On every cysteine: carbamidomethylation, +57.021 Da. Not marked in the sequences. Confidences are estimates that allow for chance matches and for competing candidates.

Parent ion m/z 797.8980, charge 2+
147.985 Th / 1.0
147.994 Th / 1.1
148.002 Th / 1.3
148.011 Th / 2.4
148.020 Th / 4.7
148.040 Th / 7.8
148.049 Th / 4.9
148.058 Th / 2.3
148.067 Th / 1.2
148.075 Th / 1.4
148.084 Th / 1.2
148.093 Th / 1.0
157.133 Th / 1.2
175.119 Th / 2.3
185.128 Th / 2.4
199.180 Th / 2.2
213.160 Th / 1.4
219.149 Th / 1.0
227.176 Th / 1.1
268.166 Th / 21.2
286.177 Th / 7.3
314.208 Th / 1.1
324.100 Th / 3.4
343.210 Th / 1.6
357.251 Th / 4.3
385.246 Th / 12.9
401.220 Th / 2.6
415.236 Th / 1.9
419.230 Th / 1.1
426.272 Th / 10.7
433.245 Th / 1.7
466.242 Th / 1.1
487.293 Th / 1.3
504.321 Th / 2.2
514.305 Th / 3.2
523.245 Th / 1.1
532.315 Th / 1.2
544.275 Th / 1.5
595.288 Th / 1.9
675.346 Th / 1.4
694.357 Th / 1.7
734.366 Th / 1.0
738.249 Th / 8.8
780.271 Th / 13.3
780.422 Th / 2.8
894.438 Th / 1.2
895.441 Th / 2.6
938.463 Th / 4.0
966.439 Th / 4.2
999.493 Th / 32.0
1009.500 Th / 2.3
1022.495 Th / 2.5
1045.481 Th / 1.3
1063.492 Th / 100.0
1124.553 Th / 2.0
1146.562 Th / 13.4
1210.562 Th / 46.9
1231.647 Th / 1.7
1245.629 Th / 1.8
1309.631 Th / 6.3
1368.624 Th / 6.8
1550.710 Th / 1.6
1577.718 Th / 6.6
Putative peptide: ATIVFPSGM(ox)GTSSPAR
Reliability: 90%
Mods: oxidation on M9; Molecular formula: C68H111N19O23S; Mass error: -0.4 ppm; Explained intensity: 68%; Species: Homo sapiens; Measured neutral mass: 1593.781 Da; Specificity: one end was not made by the enzyme; Order taken from the database: A1-I3, S7-M9, G10-S13, P14-A15
Fragment annotation:
175.119,y1
213.160,int(IV)
268.166,b3-H2O
286.177,b3
314.208,int(TIV)
343.210,y3
357.251,a4
385.246,b4
504.321,a5
514.305,b5-H2O
523.245,y11-H2O++
532.315,b5
675.346,y7
966.439,y10
999.493,y11-CH4SO
1045.481,y11-H2O
1063.492,y11
1146.562,y12-CH4SO
1210.562,y12
1245.629,y13-CH4SO
1309.631,y13

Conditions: Derived from Homo sapiens. Experimental condition: strain: Jurkat T cells with heavy-labelled Raji B cells; material: PD-1-OST affinity-purified complexes from cell lysate; extract: Strep-Tactin affinity purification. The proteins had been digested by trypsin. Data were collected on Orbitrap Fusion Lumos. Peaks come from MaxQuant's processed lists, in which most multiply charged fragments are given as 1+.